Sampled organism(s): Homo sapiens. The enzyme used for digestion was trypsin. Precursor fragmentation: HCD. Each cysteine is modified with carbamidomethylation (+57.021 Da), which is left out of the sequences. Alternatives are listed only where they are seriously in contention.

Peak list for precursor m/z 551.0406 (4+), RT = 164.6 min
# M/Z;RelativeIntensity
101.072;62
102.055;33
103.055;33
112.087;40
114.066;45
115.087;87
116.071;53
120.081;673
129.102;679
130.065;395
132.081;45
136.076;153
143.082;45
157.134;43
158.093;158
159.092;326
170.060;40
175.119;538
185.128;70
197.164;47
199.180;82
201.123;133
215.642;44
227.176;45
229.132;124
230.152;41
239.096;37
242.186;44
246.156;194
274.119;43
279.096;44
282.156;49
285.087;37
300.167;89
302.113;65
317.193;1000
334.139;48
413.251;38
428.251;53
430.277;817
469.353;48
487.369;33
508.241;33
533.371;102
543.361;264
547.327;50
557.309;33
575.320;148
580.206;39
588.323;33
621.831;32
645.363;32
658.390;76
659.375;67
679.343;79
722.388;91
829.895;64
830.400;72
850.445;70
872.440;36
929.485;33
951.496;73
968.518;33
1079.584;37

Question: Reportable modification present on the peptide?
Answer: The answer is no.

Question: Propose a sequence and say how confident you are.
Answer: KLGEFFQTKYDWDLLAAR [almost certain]

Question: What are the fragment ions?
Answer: 175.119 y1 | 246.156 y2 | 317.193 y3 | 430.277 y4 | 215.642 y4++ | 543.361 y5 | 658.390 y6 | 242.186 b2 | 428.251 b4 | 575.320 b5 | 722.388 b6 | 850.445 b7 | 951.496 b8 | 1079.584 b9 | 621.831 b10++ | 679.343 b11++ | 829.895 b13++ | 158.093 y1-NH3 | 229.132 y2-NH3 | 300.167 y3-NH3 | 413.251 y4-NH3 | 557.309 b5-H2O | 547.327 a5 | 115.087 int. AA-CO | 143.082 int. AA | 157.134 int. LA-CO | 185.128 int. LA | 199.180 int. LL-CO | 227.176 int. LL | 230.152 int. TK | 274.119 int. DW-CO | 279.096 int. YD | 302.113 int. DW | 334.139 int. GEF | 508.241 int. TKYD | 580.206 int. YDWD | 101.072 immonium Q | 102.055 immonium E | 112.087 immonium R-NH3 | 120.081 immonium F | 136.076 immonium Y | 159.092 immonium W | 830.400 b13++ isotope

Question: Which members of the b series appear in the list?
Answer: b2, b4, b5, b6, b7, b8, b9, b10, b11 and b13.

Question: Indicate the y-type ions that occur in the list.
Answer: y1, y2, y3, y4, y5 and y6.